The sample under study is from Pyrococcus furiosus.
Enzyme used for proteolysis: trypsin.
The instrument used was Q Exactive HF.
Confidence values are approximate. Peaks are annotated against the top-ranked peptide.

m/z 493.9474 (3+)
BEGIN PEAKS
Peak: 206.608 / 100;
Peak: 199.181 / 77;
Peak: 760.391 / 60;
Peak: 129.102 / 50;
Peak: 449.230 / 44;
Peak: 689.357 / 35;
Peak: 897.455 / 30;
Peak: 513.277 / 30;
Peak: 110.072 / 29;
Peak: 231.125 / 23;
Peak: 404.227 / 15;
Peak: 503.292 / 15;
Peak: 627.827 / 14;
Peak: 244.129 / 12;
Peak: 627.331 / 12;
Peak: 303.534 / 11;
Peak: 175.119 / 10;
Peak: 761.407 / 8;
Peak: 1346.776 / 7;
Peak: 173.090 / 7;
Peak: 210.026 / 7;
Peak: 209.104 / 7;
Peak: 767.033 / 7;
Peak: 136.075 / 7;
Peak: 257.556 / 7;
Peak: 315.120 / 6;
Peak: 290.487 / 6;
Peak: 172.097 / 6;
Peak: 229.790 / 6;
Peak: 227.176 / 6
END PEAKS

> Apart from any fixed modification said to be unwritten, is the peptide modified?
The answer is no.

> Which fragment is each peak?
  175.12 y1 +R
  404.23 y4 +ATG
  503.29 y5 +V
  689.36 y7 +GE
  760.39 y8 +A
  897.46 y9 +H
  449.23 y9^2
  513.28 y10^2 +K
  627.33 y12^2 +ID
  227.18 b2 +II
  199.18 a2
  173.09 int(AT)
  209.10 int(HA)
  244.13 int(DK)
  110.07 Imm-H
  627.83 y12^2 M+1

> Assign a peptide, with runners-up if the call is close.
1. IIIDKHAGEVATGR - confident, 99%

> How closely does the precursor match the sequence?
Compared with the calculated m/z (493.9475), the error amounts to -0.1 ppm.

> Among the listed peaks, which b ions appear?
b2.

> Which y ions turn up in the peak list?
y1, y4, y5, y7, y8, y9, y10 and y12.

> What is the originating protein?
Elongation factor 2 (fusA, P61877), residues 299 to 312 (not unique: other genes encoding it, 1).